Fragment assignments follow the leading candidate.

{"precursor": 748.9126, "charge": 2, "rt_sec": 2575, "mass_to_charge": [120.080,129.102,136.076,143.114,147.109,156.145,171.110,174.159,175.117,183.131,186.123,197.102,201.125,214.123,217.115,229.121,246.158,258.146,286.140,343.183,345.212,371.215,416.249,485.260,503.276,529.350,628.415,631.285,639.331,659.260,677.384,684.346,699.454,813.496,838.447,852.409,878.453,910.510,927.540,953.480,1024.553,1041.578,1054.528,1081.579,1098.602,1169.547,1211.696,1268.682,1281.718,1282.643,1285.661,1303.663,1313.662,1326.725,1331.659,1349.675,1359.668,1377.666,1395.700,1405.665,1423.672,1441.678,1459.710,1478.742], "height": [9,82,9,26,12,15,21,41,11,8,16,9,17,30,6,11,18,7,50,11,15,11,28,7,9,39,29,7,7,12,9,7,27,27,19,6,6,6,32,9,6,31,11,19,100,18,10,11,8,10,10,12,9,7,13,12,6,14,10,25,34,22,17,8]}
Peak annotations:
mz,ion
175.12,y1 +R
246.16,y2 +A
529.35,y5 +LAV
628.42,y6 +V
699.45,y7 +A
813.50,y8 +N
927.54,y9 +N
1041.58,y10 +N
1098.60,y11 +G
1211.70,y12 +L
1326.73,y13 +D
171.11,b2 +GL
286.14,b3 +D
1081.58,b11
910.51,y9-NH3
1024.55,y10-NH3
258.15,a3
Rank 1: GLDLGNNNAVLAVAR (confidence 99%)
Modified residues: none | Elemental formula: C63H109N21O21 | Calculated monoisotopic mass: 1495.8107 Da | Backbone bonds with an ion: 12 of 14 | Termini: one end was not made by the enzyme

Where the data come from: Protein cleavage by trypsin.